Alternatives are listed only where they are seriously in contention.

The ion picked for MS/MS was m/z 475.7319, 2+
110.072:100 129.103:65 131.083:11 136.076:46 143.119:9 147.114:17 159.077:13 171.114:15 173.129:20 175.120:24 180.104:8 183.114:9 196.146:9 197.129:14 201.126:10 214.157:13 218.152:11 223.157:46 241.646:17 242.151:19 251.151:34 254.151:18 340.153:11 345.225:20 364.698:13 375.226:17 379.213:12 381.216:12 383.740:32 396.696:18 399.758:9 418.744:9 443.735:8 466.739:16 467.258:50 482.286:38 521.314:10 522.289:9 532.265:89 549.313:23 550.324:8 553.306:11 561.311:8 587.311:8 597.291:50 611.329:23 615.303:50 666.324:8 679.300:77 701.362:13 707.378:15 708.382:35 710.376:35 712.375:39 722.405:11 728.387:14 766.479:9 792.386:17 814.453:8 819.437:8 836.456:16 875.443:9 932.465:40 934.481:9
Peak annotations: y4 at 532.27, y5 at 679.30, y5-CH4SO at 615.30, y1 at 175.12, y6²⁺ at 396.70, b3-H2O at 254.15, y6 at 792.39, y6-CH4SO at 728.39, b2 at 159.08, y6-CH4SO²⁺ at 364.70, y5²⁺ at 340.15, a2 at 131.08, prec-CH4SO²⁺ at 443.74
Top hit: ASIM[+15.9949]GWNR - 98%
Modified residues: oxidation on M4 | Molecular formula: C40H63N13O12S | Monoisotopic mass: 949.4440 Da | Precursor mass error: +5.5 ppm | Matched intensity: 25% | Protein's organism: Acididesulfobacillus acetoxydans | Residues whose order the peaks leave open: A1-S2, G5-N7
Likely also present: HLGAIGYTEHGLR [z=3] - b2 at 251.15, y3 at 345.23, b4 at 379.21, y4 at 482.29, b6 at 549.31, y5 at 611.33, y6 at 712.38, y7 at 875.44, y8 at 932.47

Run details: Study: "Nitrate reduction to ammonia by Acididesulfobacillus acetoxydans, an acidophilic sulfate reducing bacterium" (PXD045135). This one is from Acididesulfobacillus acetoxydans. Experimental condition: strain: DSM 29876; material: cells; medium: anoxic basal medium with glycerol and yeast extract; time: mid-exponential phase; treatment: nitrate as electron acceptor (20 mM nitrate). The proteins underwent trypsin digestion. Mass spectrometer: Orbitrap Exploris 480. Fragmentation method: HCD.